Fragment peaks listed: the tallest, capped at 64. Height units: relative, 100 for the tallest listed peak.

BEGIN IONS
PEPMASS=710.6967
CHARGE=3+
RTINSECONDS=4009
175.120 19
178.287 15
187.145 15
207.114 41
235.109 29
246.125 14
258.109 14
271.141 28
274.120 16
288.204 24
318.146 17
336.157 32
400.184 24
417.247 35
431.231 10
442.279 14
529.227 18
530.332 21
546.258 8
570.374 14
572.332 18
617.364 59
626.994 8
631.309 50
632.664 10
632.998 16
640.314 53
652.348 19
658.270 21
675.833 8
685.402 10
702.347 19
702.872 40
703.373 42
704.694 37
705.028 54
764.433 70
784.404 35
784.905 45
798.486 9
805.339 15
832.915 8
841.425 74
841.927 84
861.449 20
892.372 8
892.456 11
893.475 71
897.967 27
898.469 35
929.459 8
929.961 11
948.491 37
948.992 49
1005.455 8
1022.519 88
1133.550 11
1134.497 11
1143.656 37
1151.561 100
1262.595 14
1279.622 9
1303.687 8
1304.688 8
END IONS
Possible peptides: {"AYTLNYTC[Carbamidomethyl]PTFIDKPGIR": 0.99}
Molecular formula: C97H148N24O28S
Calculated mass: 2129.0616 Da
Intensity explained: 51%
From protein: DNA mismatch repair protein MutS (mutS, Q9S6P8)
Location: 562-579
Precursor neutral mass: 2129.068 Da
Residues whose order the peaks leave open: A1-Y2, P9-F11, P15-G16
Annotated peaks: y(1) 175.12; a(2) 207.11; b(2) 235.11; y(2) 288.20; b(3)-H2O 318.15; b(3) 336.16; b(4)-H2O 431.23; y(4) 442.28; b(5)-NH3 546.26; y(5) 570.37; y(10) 2+ 572.33; y(16) 3+ 632.66; y(16) 3+ M+1 633.00; y(11) 2+ 652.35; y(6) 685.40; y(12) 2+ 702.87; y(12) 2+ M+1 703.37; p-H2O 3+ 704.69; p-NH3 3+ 705.03; y(13) 2+ 784.40; y(13) 2+ M+1 784.91; y(7) 798.49; y(14)-NH3 2+ 832.92; y(14) 2+ 841.43; y(14) 2+ M+1 841.93; y(15) 2+ 897.97; y(15) 2+ M+1 898.47; y(16) 2+ 948.49; y(16) 2+ M+1 948.99; y(10) 1143.66; y(11) 1303.69; y(11) M+1 1304.69

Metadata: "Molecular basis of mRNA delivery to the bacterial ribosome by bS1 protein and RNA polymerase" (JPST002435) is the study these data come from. The sample originates from Escherichia coli. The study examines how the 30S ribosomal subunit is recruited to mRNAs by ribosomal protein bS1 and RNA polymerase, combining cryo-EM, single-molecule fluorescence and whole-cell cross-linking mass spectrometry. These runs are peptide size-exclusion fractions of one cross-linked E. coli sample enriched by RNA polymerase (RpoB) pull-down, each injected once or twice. Experimental condition: fraction: peptide SEC fraction 10. Enzymatic digestion was performed using trypsin. The peptide ions were fragmented by HCD; the mass spectrometer was Orbitrap Fusion Lumos.